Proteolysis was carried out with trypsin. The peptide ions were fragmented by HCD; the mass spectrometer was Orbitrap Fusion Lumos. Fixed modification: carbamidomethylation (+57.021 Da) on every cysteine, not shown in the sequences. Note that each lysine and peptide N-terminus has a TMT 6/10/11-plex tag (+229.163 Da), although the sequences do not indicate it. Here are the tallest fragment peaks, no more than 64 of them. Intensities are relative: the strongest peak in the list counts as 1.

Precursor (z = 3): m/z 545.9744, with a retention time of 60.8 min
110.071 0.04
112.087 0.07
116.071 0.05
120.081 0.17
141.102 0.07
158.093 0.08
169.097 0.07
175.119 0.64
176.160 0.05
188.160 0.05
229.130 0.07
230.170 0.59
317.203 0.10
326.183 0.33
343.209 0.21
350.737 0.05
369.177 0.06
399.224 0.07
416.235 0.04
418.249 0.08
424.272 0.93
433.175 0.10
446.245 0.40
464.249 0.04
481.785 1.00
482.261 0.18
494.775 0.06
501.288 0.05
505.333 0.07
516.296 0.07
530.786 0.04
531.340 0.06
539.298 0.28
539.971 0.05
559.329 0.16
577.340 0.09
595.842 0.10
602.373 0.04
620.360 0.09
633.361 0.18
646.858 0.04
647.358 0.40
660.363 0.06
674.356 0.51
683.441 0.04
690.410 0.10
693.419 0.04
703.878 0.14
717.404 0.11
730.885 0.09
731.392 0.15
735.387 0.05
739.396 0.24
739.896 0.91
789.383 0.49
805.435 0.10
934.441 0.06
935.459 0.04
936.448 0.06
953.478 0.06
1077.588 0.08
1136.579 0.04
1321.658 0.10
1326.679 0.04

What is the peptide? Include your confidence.
SEIN[Deamidated]DFKPAR [99%]

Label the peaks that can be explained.
112.087,imm. R-NH3
120.081,imm. F
141.102,internal PA-CO
158.093,y1-NH3
169.097,internal PA
175.119,y1
229.130,y2-NH3
230.170,whole tag
317.203,b1
326.183,y3-NH3
343.209,y3
350.737,y4++
418.249,a2
424.272,y5++
446.245,b2
481.785,y6++
505.333,internal FK
530.786,y7-NH3++
531.340,a3
539.298,y7++
539.971,precursor-H2O+++
559.329,b3
595.842,y8++
620.360,internal DFK
647.358,b7++
660.363,y9++
674.356,b4
683.441,y4-NH3
717.404,internal DFKP
735.387,internal N[Deamidated]DFK
789.383,b5
936.448,b6
1077.588,y7